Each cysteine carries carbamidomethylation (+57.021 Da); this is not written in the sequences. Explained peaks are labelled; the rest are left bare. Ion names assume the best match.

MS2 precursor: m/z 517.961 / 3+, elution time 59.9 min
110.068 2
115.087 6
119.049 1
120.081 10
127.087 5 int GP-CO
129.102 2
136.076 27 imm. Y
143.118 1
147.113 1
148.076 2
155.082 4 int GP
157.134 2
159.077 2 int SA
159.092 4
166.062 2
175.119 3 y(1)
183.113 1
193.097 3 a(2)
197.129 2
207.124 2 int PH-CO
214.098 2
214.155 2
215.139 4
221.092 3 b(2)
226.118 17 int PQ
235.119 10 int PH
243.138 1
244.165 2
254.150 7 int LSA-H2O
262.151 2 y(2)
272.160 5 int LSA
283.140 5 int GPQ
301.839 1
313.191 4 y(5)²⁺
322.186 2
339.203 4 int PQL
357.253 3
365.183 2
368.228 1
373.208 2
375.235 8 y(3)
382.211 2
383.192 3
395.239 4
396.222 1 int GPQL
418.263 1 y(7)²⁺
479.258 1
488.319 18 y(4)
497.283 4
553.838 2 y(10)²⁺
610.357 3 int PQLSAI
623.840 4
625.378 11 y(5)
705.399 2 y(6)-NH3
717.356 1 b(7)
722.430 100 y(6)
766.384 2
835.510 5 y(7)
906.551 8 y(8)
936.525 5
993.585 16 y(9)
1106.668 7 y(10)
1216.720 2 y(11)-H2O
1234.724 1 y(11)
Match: YGPQLSAIPHLLSR
Est. probability: 99%
PTMs: none
Elemental formula: C71H114N20O19
Calculated monoisotopic mass: 1550.8569 Da
Share of listed intensity explained: 77%
Protein's organism: Sordaria macrospora

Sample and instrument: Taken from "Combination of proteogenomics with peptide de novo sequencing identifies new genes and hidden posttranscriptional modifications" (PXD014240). Sample source (organism): Sordaria macrospora. The protease used was trypsin.